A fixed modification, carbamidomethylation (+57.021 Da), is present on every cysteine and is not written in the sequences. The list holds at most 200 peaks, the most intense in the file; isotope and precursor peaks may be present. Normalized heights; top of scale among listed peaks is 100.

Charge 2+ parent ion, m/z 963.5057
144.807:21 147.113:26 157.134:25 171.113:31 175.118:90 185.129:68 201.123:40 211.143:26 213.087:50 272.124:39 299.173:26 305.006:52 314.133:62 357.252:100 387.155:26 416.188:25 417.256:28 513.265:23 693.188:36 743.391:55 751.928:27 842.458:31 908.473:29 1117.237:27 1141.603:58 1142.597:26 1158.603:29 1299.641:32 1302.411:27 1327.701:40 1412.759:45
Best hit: LATPDTSVADLVGDVDPIK, probability 90%
Theoretical neutral mass: 1924.9993 Da
Explained intensity: 43%
Backbone bonds with an ion: 7 of 18
Observed mass: 1924.997 Da
Stretches of unproven order: L1-A2, T3-T6, S7-V8, A9-L11, G13-D16, P17-I18
Ion assignments: 147.113 y1; 157.134 a2; 185.129 b2; 272.124 internal VGD; 314.133 internal TPD; 357.252 y3; 743.391 y7; 842.458 y8; 1141.603 y11; 1142.597 y11 13C; 1327.701 y13

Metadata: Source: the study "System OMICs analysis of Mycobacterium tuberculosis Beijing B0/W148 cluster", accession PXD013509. Sample source (organism): Mycobacterium tuberculosis. Experimental condition: material: cells; medium: Middlebrook 7H9 with OADC; extract: whole-cell lysate, in-gel trypsin digest. The sample was digested using trypsin. The peptides were measured on Q Exactive.